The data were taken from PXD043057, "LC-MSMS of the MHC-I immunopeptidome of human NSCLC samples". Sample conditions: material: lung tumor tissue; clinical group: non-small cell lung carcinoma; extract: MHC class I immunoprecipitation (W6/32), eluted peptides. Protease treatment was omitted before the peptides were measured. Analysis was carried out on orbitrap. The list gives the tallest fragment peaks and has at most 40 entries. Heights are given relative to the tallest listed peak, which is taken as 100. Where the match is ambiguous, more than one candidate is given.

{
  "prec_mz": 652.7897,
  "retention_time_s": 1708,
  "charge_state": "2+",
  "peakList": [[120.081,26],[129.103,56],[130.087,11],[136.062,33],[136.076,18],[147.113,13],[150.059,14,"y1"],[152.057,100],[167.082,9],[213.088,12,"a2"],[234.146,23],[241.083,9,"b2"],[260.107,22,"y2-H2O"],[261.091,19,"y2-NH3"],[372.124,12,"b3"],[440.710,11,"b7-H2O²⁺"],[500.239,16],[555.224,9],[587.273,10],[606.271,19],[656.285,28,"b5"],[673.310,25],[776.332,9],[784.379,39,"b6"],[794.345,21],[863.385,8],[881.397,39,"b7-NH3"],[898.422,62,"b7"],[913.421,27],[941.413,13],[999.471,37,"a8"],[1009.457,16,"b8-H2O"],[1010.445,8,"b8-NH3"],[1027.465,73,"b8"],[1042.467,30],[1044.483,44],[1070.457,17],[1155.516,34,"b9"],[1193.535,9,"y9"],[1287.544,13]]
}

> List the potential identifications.
(pyro)-QEMQRKNEQM (firm, 99%)

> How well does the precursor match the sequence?
The deviation from the calculated m/z of 652.7897 is 0.0 ppm.

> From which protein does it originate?
Guanylate-binding protein 1 (GBP1, P32455), residues 507 to 516.